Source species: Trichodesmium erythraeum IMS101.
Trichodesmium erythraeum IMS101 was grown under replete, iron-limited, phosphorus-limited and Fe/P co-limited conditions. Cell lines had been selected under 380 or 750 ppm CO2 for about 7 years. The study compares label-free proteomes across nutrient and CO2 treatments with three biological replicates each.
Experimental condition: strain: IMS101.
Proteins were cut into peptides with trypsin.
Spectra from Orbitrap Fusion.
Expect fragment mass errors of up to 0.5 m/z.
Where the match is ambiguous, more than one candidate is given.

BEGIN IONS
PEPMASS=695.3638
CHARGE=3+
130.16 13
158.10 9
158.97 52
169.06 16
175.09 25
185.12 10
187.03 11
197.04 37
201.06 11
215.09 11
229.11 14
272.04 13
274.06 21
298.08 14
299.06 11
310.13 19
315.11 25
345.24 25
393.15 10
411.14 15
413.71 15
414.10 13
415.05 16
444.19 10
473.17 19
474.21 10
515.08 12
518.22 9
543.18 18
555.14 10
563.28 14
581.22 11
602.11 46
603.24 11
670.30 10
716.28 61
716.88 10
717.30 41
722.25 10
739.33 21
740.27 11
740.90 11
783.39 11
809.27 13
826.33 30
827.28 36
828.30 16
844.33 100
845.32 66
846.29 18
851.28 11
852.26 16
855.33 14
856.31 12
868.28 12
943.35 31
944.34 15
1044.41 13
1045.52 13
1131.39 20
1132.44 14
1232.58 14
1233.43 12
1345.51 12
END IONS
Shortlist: {"LDWQPVLTSTVQNEQAVR": 0.99}
Modified residues: none
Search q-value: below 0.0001
From protein: Cell wall hydrolase/autolysin (Tery_4034, Q10XH3)
Position in protein: 392-409
Species: Trichodesmium erythraeum
Measured neutral mass: 2083.070 Da
Order not shown by the fragments: L1-D2, P5-V6
Interpreted peaks: 175.09 (y1); 274.06 (y2); 345.24 (y3); 473.17 (y4); 602.11 (y5); 716.28 (y6); 844.33 (y7); 943.35 (y8); 1044.41 (y9); 1131.39 (y10); 1232.58 (y11); 1345.51 (y12); 229.11 (b2); 415.05 (b3); 543.18 (b4); 739.33 (b6); 852.26 (b7); 827.28 (y7-17); 722.25 (b6-17); 201.06 (a2); 826.33 (y7-18 or y15-18(2+)); 158.97 (imm(W)); 603.24 (y5 isotope); 740.27 (b6 isotope); 828.30 (y7-17 isotope); 845.32 (y7 isotope); 944.34 (y8 isotope); 1132.44 (y10 isotope); 1233.43 (y11 isotope)